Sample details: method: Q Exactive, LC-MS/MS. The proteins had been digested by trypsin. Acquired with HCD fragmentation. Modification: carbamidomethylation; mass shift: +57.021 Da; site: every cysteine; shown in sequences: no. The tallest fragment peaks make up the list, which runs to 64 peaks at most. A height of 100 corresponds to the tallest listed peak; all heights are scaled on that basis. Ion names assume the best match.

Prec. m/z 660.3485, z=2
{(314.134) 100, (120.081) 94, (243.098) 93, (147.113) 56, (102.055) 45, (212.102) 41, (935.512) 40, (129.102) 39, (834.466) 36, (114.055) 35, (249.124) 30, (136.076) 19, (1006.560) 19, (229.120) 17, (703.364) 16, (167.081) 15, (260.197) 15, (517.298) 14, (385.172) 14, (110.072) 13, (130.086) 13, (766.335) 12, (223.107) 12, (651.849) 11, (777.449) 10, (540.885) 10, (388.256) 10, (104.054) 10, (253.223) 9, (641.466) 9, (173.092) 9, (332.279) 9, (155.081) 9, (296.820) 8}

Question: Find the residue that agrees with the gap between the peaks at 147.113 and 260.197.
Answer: Observed 113.084, residue mass 113.084, matched to leucine or isoleucine (L/I).

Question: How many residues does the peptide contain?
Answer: The peptide has 12 residues.

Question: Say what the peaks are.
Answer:
b3	314.134
immonium F	120.081
b2	243.098
y1	147.113
immonium E	102.055
y8	935.512
y1-H2O	129.102
y7	834.466
b1	114.055
y9	1006.560
y2	260.197
y4	517.298
b4	385.172
y1-NH3	130.086
y6	777.449
y3	388.256
int AT	173.092
int AT-H2O	155.081

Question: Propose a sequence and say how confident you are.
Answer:
1. (ac)-AEAATGFLEQLK (almost certain)

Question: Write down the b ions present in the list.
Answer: b1, b2, b3 and b4.

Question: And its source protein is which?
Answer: Suppressor of tumorigenicity 7 protein (ST7, Q9NRC1), residues 2 to 13.

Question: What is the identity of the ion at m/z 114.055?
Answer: m/z 114.055 corresponds to b1, i.e. the first residue (A), charge 1+.

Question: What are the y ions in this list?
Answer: y1, y2, y3, y4, y6, y7, y8 and y9.